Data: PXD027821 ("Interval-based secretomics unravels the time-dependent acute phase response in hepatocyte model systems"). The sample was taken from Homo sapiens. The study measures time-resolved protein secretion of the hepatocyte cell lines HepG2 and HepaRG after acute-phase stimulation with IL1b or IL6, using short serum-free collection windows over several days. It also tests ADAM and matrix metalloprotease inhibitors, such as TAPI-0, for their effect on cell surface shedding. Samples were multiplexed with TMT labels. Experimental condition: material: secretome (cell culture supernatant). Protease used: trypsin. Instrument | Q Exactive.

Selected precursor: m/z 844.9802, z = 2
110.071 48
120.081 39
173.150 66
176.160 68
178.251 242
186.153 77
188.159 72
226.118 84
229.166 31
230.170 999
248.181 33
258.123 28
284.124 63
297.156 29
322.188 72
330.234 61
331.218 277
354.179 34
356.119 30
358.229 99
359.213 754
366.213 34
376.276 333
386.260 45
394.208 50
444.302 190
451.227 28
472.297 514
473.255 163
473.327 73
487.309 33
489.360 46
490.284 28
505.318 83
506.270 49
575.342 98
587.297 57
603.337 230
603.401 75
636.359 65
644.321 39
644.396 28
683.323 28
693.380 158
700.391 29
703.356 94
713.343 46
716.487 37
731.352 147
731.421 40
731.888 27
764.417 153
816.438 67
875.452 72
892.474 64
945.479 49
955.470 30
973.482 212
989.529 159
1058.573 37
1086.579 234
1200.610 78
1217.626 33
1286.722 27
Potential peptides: {"(+229.16)-QDNGSIEINIK(+229.16)": "99%"}
PTMs: a TMT 6/10/11-plex tag on the N-terminus and a TMT 6/10/11-plex tag on K11 | Molecular formula: C67[13C]8H127N17[15N]2O24 | Precursor error: -3.1 ppm | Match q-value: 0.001 | Source protein: LIM and calponin homology domains-containing protein 1 (LIMCH1, Q9UPQ0) | Precursor neutral mass: 1687.946 Da
Annotation:
110.071 48 unassigned
120.081 39 unassigned
173.150 66 unassigned
176.160 68 unassigned
178.251 242 unassigned
186.153 77 unassigned
188.159 72 unassigned
226.118 84 unassigned
229.166 31 unassigned
230.170 999 cleaved tag
248.181 33 unassigned
258.123 28 unassigned
284.124 63 unassigned
297.156 29 unassigned
322.188 72 unassigned
330.234 61 a_1
331.218 277 unassigned
354.179 34 unassigned
356.119 30 unassigned
358.229 99 b_1
359.213 754 unassigned
366.213 34 unassigned
376.276 333 y_1
386.260 45 unassigned
394.208 50 unassigned
444.302 190 unassigned
451.227 28 unassigned
472.297 514 unassigned
473.255 163 b_2
473.327 73 unassigned
487.309 33 unassigned
489.360 46 y_2
490.284 28 unassigned
505.318 83 unassigned
506.270 49 unassigned
575.342 98 unassigned
587.297 57 b_3
603.337 230 unassigned
603.401 75 y_3
636.359 65 unassigned
644.321 39 b_4
644.396 28 unassigned
683.323 28 unassigned
693.380 158 unassigned
700.391 29 unassigned
703.356 94 a_5
713.343 46 b_5-H2O
716.487 37 y_4
731.352 147 b_5
731.421 40 unassigned
731.888 27 unassigned
764.417 153 unassigned
816.438 67 unassigned
875.452 72 unassigned
892.474 64 unassigned
945.479 49 a_7
955.470 30 b_7-H2O
973.482 212 b_7
989.529 159 unassigned
1058.573 37 unassigned
1086.579 234 unassigned
1200.610 78 b_9
1217.626 33 unassigned
1286.722 27 unassigned